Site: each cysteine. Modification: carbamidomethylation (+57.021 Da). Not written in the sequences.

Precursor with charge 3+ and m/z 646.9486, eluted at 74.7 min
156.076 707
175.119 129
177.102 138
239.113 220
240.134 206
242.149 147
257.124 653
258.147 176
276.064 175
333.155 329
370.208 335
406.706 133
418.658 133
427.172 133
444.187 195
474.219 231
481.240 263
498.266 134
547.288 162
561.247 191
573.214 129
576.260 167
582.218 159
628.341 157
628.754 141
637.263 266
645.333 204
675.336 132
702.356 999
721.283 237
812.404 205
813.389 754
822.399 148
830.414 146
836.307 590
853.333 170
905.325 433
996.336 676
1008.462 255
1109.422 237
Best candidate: KESESCDCLQGFQLTH
Certainty: 0.99
PTMs: only the fixed ones
Matched intensity: 74%
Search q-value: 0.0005
Measured neutral mass: 1937.824 Da
Specificity: one end was not made by the enzyme
Residues whose order the peaks leave open: K1-E2, S3-E4
Fragment annotation: {"y6+": 702.356, "y7-NH3+": 813.389, "y1+": 156.076, "b8+": 996.336, "y2+": 257.124, "b7+": 836.307, "y3+": 370.208, "QGF internal": 333.155, "y4-NH3+": 481.240, "b6+": 721.283, "b9+": 1109.422, "b4+": 474.219, "y2-H2O+": 239.113, "b2-H2O+": 240.134, "y7-H2O+": 812.404, "y5+": 645.333, "b5+": 561.247, "b2+": 258.147, "CD internal": 276.064, "LQ internal": 242.149, "y7+": 830.414, "y4+": 498.266, "y7-H2O++": 406.706, "b7++": 418.658}

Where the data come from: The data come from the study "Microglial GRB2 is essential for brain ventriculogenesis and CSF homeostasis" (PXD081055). The sample was prepared from Mus musculus. Sample details: material: whole brain; genotype: wild type (Grb2 fl/fl control). Cleaved with trypsin. Instrument: Q Exactive Plus, HCD.